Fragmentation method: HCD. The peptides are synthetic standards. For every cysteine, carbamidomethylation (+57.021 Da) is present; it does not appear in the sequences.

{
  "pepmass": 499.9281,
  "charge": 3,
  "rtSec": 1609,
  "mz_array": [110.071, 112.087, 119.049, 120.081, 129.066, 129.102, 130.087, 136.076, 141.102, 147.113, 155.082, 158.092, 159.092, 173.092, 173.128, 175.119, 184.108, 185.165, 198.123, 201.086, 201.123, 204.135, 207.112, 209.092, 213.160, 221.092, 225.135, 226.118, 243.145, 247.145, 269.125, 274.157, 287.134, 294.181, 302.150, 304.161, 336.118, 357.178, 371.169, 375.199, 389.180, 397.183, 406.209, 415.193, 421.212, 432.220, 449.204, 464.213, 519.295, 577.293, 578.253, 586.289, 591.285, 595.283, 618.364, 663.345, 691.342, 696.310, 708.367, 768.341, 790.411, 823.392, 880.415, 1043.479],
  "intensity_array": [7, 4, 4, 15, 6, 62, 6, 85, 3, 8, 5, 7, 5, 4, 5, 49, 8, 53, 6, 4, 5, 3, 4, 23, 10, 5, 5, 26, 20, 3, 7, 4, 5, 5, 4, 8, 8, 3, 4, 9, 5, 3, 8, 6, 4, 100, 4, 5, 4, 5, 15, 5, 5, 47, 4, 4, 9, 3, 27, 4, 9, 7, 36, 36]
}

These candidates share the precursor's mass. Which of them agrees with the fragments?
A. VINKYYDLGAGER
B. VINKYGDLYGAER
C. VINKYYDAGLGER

The answer is VINKYGDLYGAER, option B.

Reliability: 0.99
What each peak is: 112.087 is imm(R-NH3), 129.066 is GA internal, 136.076 is imm(Y), 158.092 is y1-NH3, 173.092 is AE-CO internal, 175.119 is y1, 185.165 is a2, 201.086 is AE internal, 213.160 is b2, 221.092 is YG internal, 243.145 is NK internal, 287.134 is y2-NH3, 304.161 is y2, 336.118 is YGD internal, 375.199 is y3, 406.209 is NKY internal, 415.193 is y4-NH3, 432.220 is y4, 449.204 is YGDL internal, 464.213 is KYGD internal, 519.295 is INKY internal, 578.253 is y5-NH3, 586.289 is y10++, 595.283 is y5, 618.364 is b5, 691.342 is y6-NH3, 708.367 is y6, 790.411 is b7, 823.392 is y7, 880.415 is y8, 1043.479 is y9